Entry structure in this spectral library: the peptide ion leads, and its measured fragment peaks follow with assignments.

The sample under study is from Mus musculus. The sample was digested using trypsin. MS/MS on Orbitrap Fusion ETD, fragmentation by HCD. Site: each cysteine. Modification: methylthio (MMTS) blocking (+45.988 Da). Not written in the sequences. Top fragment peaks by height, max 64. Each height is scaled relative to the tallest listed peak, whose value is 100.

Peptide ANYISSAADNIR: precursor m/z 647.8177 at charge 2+
120.080 19
129.101 28
130.086 15
136.075 30 Y immonium
147.112 20
158.092 10 a2
173.574 100
173.592 14
175.118 48 y1
186.087 26 b2
201.123 22
212.102 12 int SAA-H2O
215.139 11
217.135 10
229.098 10
230.112 10 int SAA
232.140 12
240.098 12
243.134 16
249.159 20
283.141 13
349.150 17 b3
354.170 14
371.191 12
380.192 11
402.243 11 y3
462.228 11 b4
477.754 28
533.281 11
588.313 19 y5
598.792 17
629.333 12
630.320 19
631.291 18
638.798 23
639.286 13
659.347 13 y6
688.400 13
702.364 17
722.314 13
746.382 17 y7
776.388 22
793.353 35
817.434 34
833.412 87 y8
837.372 10
853.422 10
866.471 10
889.475 12
914.446 25
915.460 15
924.390 22
936.429 14
937.419 10
946.500 22 y9
947.492 13
948.490 14
954.496 28
1018.505 13
1037.478 28
1065.490 12
1099.518 15
1109.551 13 y10
1196.579 15
Certainty: very likely, 90%

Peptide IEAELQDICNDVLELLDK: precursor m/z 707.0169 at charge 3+
120.081 37
122.009 8
129.102 13 y1-H2O
130.086 10 y1-NH3
136.075 32
147.113 15 y1
159.091 8
173.092 11 int EA-CO
173.128 8
173.564 25
173.583 100
175.119 7
185.164 8
187.108 6
197.128 8
199.180 12 int LL-CO
201.087 10 int EA
201.123 23 int DI-CO
215.139 26 a2
226.119 8
227.175 7 int LL
228.136 7
229.118 9 int DI
242.150 11 int LQ
243.134 44 b2
244.093 12 int QD
262.140 20 y2
274.181 6
314.171 18 b3
314.210 7
330.129 6 int EAE
342.203 13 int VLE
356.219 11 int LEL
357.178 16 int LQD
375.225 23 y3
379.074 18 int CND
402.166 7
443.216 31 b4
488.308 26 y4
490.261 6
529.300 7
532.231 6
556.300 15 b5
557.272 6
584.336 6
598.315 7
617.352 25 y5
684.358 14 b6
730.436 63 y6
782.355 7 b7-NH3
799.386 34 b7
803.439 6
805.443 8
829.495 18
858.361 7
865.468 7
909.422 8
912.469 13 b8
944.536 10 y8
1004.544 7
1058.580 20 y9
1059.559 8
1207.569 24 y10
1291.554 8
Certainty: near certain, 99%

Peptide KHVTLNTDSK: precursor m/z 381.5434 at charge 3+
120.081 10
129.102 94 y1-H2O
129.138 10
130.086 38 y1-NH3
136.075 23
139.030 8
143.118 24
147.112 43 y1
155.081 13
166.061 15
171.523 8
173.581 66
175.119 48
187.144 19
199.107 9
202.125 11
209.140 20
216.099 16
216.134 22 y2-H2O
217.264 9
221.103 13
226.047 8
228.134 9
231.124 51
234.145 100 y2
235.119 25
235.145 13
237.135 32
248.151 9 b2-H2O
249.101 9
249.136 30 b2-NH3
258.668 9
265.131 9
266.161 27 b2
283.144 39
287.209 10
293.027 13
314.101 9
315.203 11
331.162 11 y3-H2O
349.167 12 y3
350.177 9
363.179 18
365.233 16 b3
366.181 17
367.211 11
399.213 11
409.231 27
413.217 9
448.268 16 b4-H2O
449.264 16
450.219 21 y4
466.276 18 b4
493.294 12
502.291 11
523.811 17
537.326 12
547.238 25 y5-NH3
564.264 27 y5
771.638 9
779.403 8
Certainty: near certain, 99%

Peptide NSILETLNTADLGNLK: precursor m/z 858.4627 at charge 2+
120.081 5
129.102 6 y1-H2O
147.113 9 y1
157.061 6
173.583 20
174.087 19 a2
184.072 12 b2-H2O
187.144 5 int TL-CO
199.180 10 int IL-CO
201.124 6 int SI
202.082 46 b2
215.139 6 int TL
216.098 5 int NT
227.176 6 int IL
238.118 5
243.134 12 int LE
260.198 7 y2
269.161 9
279.146 8
280.130 6
285.156 6 int LGN
287.172 13 a3
297.156 57 b3-H2O
298.142 8 b3-NH3
315.167 100 b3
326.172 8 int LET-H2O
344.183 7 int LET
356.218 5 int ILE
374.241 11 y3
402.163 6 int NTAD
410.241 5 b4-H2O
414.237 4 y4-NH3
426.201 6
428.252 16 b4
431.262 41 y4
439.256 5
511.288 5
515.251 5
544.347 54 y5
622.319 5
640.331 10 b6-H2O
658.346 5 b6
659.373 32 y6
685.355 4
730.410 29 y7
799.397 5
831.458 33 y8
927.491 9 y9-H2O
928.478 18 y9-NH3
945.502 77 y9
1013.526 4
1040.575 5 y10-H2O
1041.562 9 y10-NH3
1058.586 47 y10
1124.569 4
1141.621 8 y11-H2O
1142.605 18 y11-NH3
1143.594 8
1159.634 77 y11
1270.665 22 y12-H2O
1288.676 78 y12
1383.751 10 y13-H2O
1384.740 14 y13-NH3
1401.760 64 y13
Certainty: near certain, 99%

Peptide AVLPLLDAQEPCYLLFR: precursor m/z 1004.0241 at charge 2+
120.080 26 F immonium
129.102 9
136.075 10 Y immonium
143.118 11 a2
169.097 9
171.113 27 b2
173.567 30
173.586 50
175.119 12 y1
183.149 39 int LP-CO
201.123 12
211.144 43 int LP
217.081 8
256.130 15
284.195 8 b3
294.181 16
324.228 26 int LPL
330.171 11
380.193 8
381.249 14 b4
398.206 11
435.273 12 y3
439.256 29 int PLLD
494.335 10 b5
498.272 23
499.269 12
510.292 12 int PLLDA
611.357 17
710.424 9
725.339 10
725.831 10
767.397 12
811.473 13
862.432 35 y14++
957.472 100 y7
1010.502 9
1086.515 52 y8
1092.459 8
1148.557 22
1180.554 9
1181.535 9
1193.518 10
1197.545 12 y9-NH3
1205.098 8
1213.666 8
1214.588 48
1255.616 11
1285.612 61 y10
1297.659 9
1306.140 17
1307.124 10
1328.679 17
1329.678 20
1342.176 13
1351.661 9
1400.640 85 y11
1427.749 11
1428.750 14
1429.734 8
1495.706 9 y12-H2O
1496.714 12 y12-H2O 13C
1513.724 48 y12
1626.811 16 y13
1723.857 52 y14
Certainty: near certain, 99%